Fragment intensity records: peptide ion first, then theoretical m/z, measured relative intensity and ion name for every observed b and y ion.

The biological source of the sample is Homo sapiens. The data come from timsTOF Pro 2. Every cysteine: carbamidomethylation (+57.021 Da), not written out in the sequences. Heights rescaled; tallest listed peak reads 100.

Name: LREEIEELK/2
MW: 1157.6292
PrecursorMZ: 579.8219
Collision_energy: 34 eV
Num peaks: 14
260.197 10 y2
270.192 12 b2
389.239 11 y3
399.235 13 b3
518.282 13 y4
528.278 27 b4
631.366 8 y5
641.362 19 b5
760.409 8 y6
770.404 48 b6
889.451 10 y7
899.447 100 b7
1012.531 20 b8
1045.552 6 y8

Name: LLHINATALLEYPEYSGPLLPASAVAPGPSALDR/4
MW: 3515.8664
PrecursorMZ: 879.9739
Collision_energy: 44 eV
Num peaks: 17
364.234 68 b3
406.717 96 y8^2
474.287 77 b9^2
595.351 63 b11^2
654.849 15 y14^2
658.352 100 y6
715.373 60 y7
812.426 45 y8
834.483 67 b8
844.970 78 y18^2
883.463 95 y9
947.567 55 b9
982.532 34 y10
1034.539 58 y21^2
1060.651 43 b10
1189.694 39 b11
1308.691 34 y14

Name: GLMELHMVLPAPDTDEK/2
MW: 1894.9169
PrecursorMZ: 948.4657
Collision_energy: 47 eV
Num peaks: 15
391.182 70 y3
431.196 56 b4
544.280 73 b5
607.257 23 y5
681.339 56 b6
704.310 95 y6
812.379 49 b7
872.400 100 y8
911.448 26 b8
985.484 23 y9
1024.532 52 b9
1084.552 39 y10
1192.622 23 b11
1215.593 5 y11
1352.651 62 y12

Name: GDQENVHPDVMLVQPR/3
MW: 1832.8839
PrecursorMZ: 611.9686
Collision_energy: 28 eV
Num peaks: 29
272.172 20 y2
301.114 26 b3
400.230 46 y3
430.157 16 b4
496.707 13 b9^2
499.299 56 y4
527.789 43 y9^2
544.200 10 b5
546.241 27 b10^2
596.319 57 y10^2
612.383 50 y5
643.268 13 b6
645.853 24 y11^2
668.304 13 b12^2
702.874 46 y12^2
743.423 48 y6
767.396 100 y13^2
780.327 13 b7
830.393 11 b15^2
831.425 42 y14^2
842.492 15 y7
957.519 13 y8
992.407 4 b9
1054.571 35 y9
1091.475 5 b10
1191.630 12 y10
1222.516 14 b11
1290.699 6 y11
1335.600 9 b12

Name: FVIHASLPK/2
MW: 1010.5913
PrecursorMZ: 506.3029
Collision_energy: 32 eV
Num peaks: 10
244.166 73 y2
444.282 100 y4
497.287 84 b4
515.319 65 y5
568.324 62 b5
652.378 55 y6
655.356 67 b6
765.462 55 y7
768.440 45 b7
864.530 45 y8

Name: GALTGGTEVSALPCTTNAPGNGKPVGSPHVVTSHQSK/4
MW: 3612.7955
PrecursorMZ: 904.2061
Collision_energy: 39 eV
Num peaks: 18
343.198 50 b4
632.326 37 y12^2
687.331 81 b8
687.342 59 y6
730.386 74 y14^2
786.399 75 b9
786.410 77 y7
822.944 55 y16^2
873.431 12 b10
885.479 89 y8
944.468 100 b11
1022.538 53 y9
1057.552 37 b12
1126.552 47 b24^2
1204.597 6 b26^2
1263.644 8 y12
1415.683 56 b15
1701.811 25 b18

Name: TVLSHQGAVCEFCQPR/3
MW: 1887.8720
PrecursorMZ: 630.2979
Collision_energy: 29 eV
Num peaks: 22
314.207 30 b3
354.168 31 y5^2
400.230 47 y3
447.246 59 b9^2
498.705 54 y7^2
527.261 74 b10^2
548.239 85 y8^2
560.261 100 y4
666.357 47 b6
707.329 80 y5
723.378 25 b7
744.827 65 y12^2
788.343 69 y13^2
794.416 67 b8
836.372 34 y6
844.885 99 y14^2
893.484 73 b9
996.403 45 y7
1095.471 14 y8
1182.557 45 b11
1223.530 39 y10
1329.626 28 b12

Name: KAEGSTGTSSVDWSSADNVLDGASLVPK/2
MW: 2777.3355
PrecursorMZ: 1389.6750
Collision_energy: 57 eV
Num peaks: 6
343.234 99 y3
473.235 100 b5
543.350 72 y5
574.283 86 b6
1005.485 68 b11
1120.512 45 b12